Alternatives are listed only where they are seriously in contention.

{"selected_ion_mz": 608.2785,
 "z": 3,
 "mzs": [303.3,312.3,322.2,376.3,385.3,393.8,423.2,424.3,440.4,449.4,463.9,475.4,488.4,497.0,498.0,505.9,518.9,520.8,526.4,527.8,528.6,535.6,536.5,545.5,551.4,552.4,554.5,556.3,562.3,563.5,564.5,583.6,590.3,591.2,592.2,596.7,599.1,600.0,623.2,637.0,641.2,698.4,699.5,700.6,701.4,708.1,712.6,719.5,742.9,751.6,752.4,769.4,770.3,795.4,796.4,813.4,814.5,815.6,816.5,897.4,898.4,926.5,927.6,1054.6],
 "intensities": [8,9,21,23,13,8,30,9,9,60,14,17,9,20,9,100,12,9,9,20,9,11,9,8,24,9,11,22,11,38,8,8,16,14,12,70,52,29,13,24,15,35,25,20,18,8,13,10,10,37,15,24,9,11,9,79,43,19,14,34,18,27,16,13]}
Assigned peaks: 322.2 (y2), 423.2 (y3), 551.4 (y4), 698.4 (y5), 813.4 (y6), 926.5 (y7), 463.9 (y7++), 1054.6 (y8), 527.8 (y8++), 769.4 (b7), 385.3 (b7++), 897.4 (b8), 449.4 (b8++), 505.9 (b9++), 563.5 (b10++), 637.0 (b11++), 751.6 (b13++), 795.4 (y6-H2O), 424.3 (y3 13C), 552.4 (y4 13C), 770.3 (b7 13C), 814.5 (y6 13C), 898.4 (b8 13C), 927.6 (y7 13C)
Ranked matches:
1. HGEESTQQLDFQTFR (almost certain)
Mods: none
Mass error: -8.0 ppm
Share of listed intensity explained: 53%
Bonds covered: 7 of 14
From protein: Caltractin (CHLRE_06g283550v5, A0A2K3DPU8)
Neutral mass: 1821.814 Da

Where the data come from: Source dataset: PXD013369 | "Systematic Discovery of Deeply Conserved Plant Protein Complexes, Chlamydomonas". The biological material was derived from Chlamydomonas reinhardtii. Recorded for this sample: run type: fraction series; strain: UTEX 2337 (cell wall-less); material: whole cells; extract: nuclear extract (CelLytic PN kit); method: size exclusion fractionation (BioSep-SEC-s4000), Orbitrap Fusion; fraction: 34. Digestion was done with trypsin. Fragments were measured at unit resolution, so match them within 0.5 m/z.